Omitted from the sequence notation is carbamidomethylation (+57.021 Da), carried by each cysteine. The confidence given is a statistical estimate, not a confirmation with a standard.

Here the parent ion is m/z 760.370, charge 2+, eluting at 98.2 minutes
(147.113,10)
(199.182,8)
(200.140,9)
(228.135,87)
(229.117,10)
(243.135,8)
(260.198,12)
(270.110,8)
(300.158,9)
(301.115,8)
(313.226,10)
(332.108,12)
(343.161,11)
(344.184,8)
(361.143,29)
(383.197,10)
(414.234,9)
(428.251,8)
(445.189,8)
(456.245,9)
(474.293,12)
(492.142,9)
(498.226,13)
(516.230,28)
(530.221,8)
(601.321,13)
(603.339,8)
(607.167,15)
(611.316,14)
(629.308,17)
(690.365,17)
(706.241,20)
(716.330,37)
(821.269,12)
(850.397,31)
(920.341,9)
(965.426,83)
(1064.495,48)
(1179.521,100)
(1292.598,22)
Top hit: GGLLDVDCSEDVIK
Assignment confidence: 99%
Lower-ranked matches: none close
Mods: only the fixed ones | Chemical formula: C63H106N16O25S | Intensity explained: 61% | Backbone bonds with an ion: 10 of 13 | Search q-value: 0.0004 | Measured neutral mass: 1518.725 Da | Termini: one end was not made by the enzyme | Order not shown by the fragments: G1-L3, D11-V12
Peak identities:
(147.113,10) = y1
(199.182,8) = ?
(200.140,9) = a3
(228.135,87) = b3
(229.117,10) = internal-LD
(243.135,8) = ?
(260.198,12) = y2
(270.110,8) = ?
(300.158,9) = ?
(301.115,8) = ?
(313.226,10) = ?
(332.108,12) = internal-SED
(343.161,11) = ?
(344.184,8) = ?
(361.143,29) = ?
(383.197,10) = ?
(414.234,9) = ?
(428.251,8) = a5
(445.189,8) = ?
(456.245,9) = b5
(474.293,12) = y4
(492.142,9) = internal-DCSE
(498.226,13) = ?
(516.230,28) = ?
(530.221,8) = ?
(601.321,13) = ?
(603.339,8) = y5
(607.167,15) = ?
(611.316,14) = ?
(629.308,17) = ?
(690.365,17) = y6
(706.241,20) = ?
(716.330,37) = ?
(821.269,12) = ?
(850.397,31) = y7
(920.341,9) = ?
(965.426,83) = y8
(1064.495,48) = y9
(1179.521,100) = y10
(1292.598,22) = y11

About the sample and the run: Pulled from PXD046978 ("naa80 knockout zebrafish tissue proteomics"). The biological material was derived from Danio rerio. Tissue lysis in NP-40 buffer, reduction/alkylation, protein aggregation capture on magnetic beads, trypsin/LysC digestion, C18 desalting; nanoLC 50 cm C18, 195 min gradient, Orbitrap Exploris 480 DDA Top15 HCD. Sample conditions: material: gut; genotype: wild type. Digestion was done with trypsin. Setup: Orbitrap Exploris 480, HCD.